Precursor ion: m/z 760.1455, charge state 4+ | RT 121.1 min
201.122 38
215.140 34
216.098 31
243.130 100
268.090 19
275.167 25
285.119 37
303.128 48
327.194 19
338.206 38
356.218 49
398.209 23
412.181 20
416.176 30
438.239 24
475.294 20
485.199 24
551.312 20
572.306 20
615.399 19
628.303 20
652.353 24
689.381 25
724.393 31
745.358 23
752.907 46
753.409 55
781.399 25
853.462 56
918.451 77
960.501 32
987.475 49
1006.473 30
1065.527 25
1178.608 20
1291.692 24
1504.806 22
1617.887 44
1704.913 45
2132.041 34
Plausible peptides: {"ELLFSVDNSISQSIGGVILFHETLYQK": "almost certain, 99%"}
Molecular formula: C139H217N33O43
Mass error: -9.2 ppm
Matched intensity: 77%
Bond coverage: 17 of 26
Organism: Rattus norvegicus
Precursor neutral mass: 3036.553 Da
Peak annotations:
275.17,y2
438.24,y3
551.31,y4
652.35,y5
781.40,y6
1065.53,y8
1178.61,y9
1291.69,y10
724.39,y12^2
1504.81,y13
752.91,y13^2
1617.89,y14
1704.91,y15
960.50,y17^2
243.13,b2
356.22,b3
689.38,b6
918.45,b8
338.21,b3-18
572.31,b5-18
987.48,b9-18
215.14,a2
201.12,int(SI)
216.10,int(SQ)
285.12,int(SQS-18)
303.13,int(SQS)
416.18,int(SVDN)
753.41,y13^2 M+1

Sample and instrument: Sample species: Rattus norvegicus. Sample conditions: strain: Sprague-Dawley; material: liver tissue. Protease used: trypsin. The measurements were made on impact II.